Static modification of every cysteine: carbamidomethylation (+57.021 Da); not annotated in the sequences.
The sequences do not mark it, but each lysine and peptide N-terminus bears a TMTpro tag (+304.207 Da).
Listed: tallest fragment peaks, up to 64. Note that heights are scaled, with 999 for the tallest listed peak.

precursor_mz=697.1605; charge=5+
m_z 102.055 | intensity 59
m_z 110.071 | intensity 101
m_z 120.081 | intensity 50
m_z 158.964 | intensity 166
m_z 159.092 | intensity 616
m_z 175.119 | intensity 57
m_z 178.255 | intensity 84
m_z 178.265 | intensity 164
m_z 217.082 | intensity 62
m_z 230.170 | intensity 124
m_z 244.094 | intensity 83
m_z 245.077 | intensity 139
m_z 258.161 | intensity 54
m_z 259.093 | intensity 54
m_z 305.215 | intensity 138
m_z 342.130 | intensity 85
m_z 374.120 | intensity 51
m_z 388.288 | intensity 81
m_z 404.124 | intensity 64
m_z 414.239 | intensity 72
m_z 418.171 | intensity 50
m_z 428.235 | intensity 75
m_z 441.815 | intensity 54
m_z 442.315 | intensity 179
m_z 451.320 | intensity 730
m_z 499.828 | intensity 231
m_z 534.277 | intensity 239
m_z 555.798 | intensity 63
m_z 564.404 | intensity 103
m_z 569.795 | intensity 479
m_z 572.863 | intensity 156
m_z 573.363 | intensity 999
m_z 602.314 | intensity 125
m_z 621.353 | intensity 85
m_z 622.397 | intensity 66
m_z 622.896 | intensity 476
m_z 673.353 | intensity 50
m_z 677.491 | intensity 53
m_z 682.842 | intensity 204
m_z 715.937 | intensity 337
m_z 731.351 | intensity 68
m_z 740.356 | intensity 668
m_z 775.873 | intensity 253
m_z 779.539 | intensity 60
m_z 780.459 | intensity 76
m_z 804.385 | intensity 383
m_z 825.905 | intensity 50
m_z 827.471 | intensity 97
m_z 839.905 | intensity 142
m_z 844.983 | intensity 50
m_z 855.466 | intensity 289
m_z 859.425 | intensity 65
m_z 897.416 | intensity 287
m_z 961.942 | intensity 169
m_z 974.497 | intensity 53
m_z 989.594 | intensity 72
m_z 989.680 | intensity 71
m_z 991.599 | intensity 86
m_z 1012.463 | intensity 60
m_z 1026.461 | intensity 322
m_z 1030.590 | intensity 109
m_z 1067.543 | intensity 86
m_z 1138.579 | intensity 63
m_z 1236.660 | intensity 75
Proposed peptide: ASTGPHPDAPEDAGADEEWVFDKK
Conf.: very high, 99%
PTMs: only the fixed ones | Calculated mass: 3480.7619 Da | Precursor mass error: +1.2 ppm | Intensity explained: 79% | Stretches of unproven order: A1-G4, P5-H6, P7-D8, P10-E11
Explained peaks: imm(E) at 102.055, imm(H) at 110.071, imm(F) at 120.081, imm(W) at 159.092, int(ED-CO) at 217.082, int(DAG) at 244.094, int(ED) at 245.077, int(EE) at 259.093, cleaved tag at 305.215, int(PED) at 342.130, int(DEE) at 374.120, b6++ at 428.235, y2++ at 442.315, y1 at 451.320, y3++ at 499.828, b8++ at 534.277, b9++ at 569.795, y4++ at 573.363, b4 at 621.353, y5++ at 622.896, b11++ at 682.842, y6++ at 715.937, b12-H2O++ at 731.351, b12++ at 740.356, b13++ at 775.873, y7++ at 780.459, b14++ at 804.385, a6 at 827.471, b15++ at 839.905, y8++ at 844.983, b6 at 855.466, b16++ at 897.416, b17++ at 961.942, b18++ at 1026.461, b8 at 1067.543, b9 at 1138.579

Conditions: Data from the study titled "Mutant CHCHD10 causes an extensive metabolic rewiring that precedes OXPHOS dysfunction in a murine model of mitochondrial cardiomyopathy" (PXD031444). Sample organism: Mus musculus. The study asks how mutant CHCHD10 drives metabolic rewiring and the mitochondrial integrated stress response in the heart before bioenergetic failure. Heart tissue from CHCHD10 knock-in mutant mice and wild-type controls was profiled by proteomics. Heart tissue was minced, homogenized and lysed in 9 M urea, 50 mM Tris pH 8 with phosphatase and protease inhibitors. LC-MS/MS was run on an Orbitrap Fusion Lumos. Sample conditions: material: heart. The protease used was trypsin. Instrument: Orbitrap Fusion Lumos (fragmentation by HCD).